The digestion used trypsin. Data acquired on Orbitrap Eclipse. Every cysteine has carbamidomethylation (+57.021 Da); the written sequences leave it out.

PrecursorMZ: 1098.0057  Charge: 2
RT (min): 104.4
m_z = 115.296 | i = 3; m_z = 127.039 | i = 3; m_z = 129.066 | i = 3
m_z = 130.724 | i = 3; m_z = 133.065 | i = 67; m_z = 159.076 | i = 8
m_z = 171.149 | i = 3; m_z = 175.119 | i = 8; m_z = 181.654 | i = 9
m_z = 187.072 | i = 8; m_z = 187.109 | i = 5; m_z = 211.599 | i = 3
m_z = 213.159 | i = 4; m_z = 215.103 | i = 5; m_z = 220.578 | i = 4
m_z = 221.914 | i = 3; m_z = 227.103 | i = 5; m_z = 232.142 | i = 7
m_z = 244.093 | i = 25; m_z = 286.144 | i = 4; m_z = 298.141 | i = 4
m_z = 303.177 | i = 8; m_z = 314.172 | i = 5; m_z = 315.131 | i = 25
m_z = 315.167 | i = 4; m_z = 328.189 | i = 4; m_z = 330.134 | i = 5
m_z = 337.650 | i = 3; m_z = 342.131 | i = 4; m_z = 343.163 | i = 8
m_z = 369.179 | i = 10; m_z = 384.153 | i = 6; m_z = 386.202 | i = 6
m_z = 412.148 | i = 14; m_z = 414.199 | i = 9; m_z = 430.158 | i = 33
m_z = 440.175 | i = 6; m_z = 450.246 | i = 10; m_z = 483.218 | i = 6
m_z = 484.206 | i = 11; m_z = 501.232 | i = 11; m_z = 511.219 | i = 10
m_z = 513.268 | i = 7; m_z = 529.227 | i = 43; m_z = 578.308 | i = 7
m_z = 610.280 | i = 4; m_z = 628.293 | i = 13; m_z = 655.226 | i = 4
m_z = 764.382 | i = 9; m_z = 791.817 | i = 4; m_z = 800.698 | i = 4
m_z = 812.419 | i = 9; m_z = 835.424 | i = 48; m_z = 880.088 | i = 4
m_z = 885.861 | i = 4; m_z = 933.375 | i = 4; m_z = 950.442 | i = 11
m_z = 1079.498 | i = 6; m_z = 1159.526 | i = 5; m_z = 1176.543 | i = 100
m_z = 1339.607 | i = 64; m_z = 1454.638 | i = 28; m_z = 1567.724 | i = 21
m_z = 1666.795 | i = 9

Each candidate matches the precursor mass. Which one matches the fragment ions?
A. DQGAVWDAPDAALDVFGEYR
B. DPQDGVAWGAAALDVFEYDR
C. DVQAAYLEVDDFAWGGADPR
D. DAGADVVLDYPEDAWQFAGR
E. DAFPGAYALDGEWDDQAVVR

Answer: D (DAGADVVLDYPEDAWQFAGR). Series b and y, matched ions: 3 for A, 1 for B, 4 for C, 20 for D and 2 for E.

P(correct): 0.99
Labelled peaks: y10 = 1176.54, y11 = 1339.61, y7 = 835.42, b6 = 529.23, b5 = 430.16, y12 = 1454.64, b4 = 315.13, b3 = 244.09, y13 = 1567.72, b5-H2O = 412.15, b7 = 628.29, y8 = 950.44, a6 = 501.23, y4 = 450.25, b6-H2O = 511.22, y14 = 1666.80, y6 = 764.38, y3 = 303.18, b2 = 187.07, a2 = 159.08, y1 = 175.12, int(GADV) = 343.16, y2 = 232.14, y5 = 578.31, y9 = 1079.50, y10-NH3 = 1159.53, int(DV) = 215.10, int(PE) = 227.10, int(DVV) = 314.17, int(DV-CO) = 187.11, int(PED) = 342.13, int(VLD) = 328.19, int(VL) = 213.16, b7-H2O = 610.28, int(AG) = 129.07